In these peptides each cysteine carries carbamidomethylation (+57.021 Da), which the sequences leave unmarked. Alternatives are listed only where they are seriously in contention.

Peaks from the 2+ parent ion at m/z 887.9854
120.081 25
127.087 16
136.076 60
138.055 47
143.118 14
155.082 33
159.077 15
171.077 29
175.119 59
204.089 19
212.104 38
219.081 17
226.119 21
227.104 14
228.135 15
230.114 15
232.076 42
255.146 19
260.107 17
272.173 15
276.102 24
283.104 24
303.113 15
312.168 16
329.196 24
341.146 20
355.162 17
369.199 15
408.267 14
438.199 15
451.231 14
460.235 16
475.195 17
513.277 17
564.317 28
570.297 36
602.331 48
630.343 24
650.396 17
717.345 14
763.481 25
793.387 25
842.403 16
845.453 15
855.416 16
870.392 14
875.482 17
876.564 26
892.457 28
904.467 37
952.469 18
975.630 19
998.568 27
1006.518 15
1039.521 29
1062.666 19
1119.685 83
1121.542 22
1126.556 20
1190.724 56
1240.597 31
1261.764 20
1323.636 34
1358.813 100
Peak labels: y3 at 408.267, y5 at 650.396, y6 at 763.481, y7 at 876.564, y8 at 975.630, y9 at 1062.666, y10 at 1119.685, y11 at 1190.724, y12 at 1261.764, y13 at 1358.813, b2 at 232.076, b3 at 303.113
Best candidate: ACANPAAGSVILLENLR(+6.02) (confidence 0.99)
Monoisotopic mass: 1773.9503 Da; Error: +3.4 ppm; Matched intensity: 26%; Bond coverage: 12 of 16; Source protein: Phosphoglycerate kinase 1 (PGK1, P00558); Location: 107-123; Observed mass: 1773.956 Da; Stretches of unproven order: A1-C2, L13-E14, N15-R17

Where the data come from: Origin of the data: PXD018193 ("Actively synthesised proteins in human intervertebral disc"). Species of origin: Homo sapiens. Sample details: material: annulus fibrosus; clinical group: adolescent idiopathic scoliosis (young, non-degenerated); treatment: ex vivo explant culture with heavy arginine and lysine in hypoxia (1% oxygen); time: 7 days; medium: arginine- and lysine-free alpha-MEM with 10% dialysed FBS, Arg6 and Lys4. Proteins were subjected to digestion with trypsin. The instrument was Orbitrap Fusion Lumos, and the fragmentation method was HCD.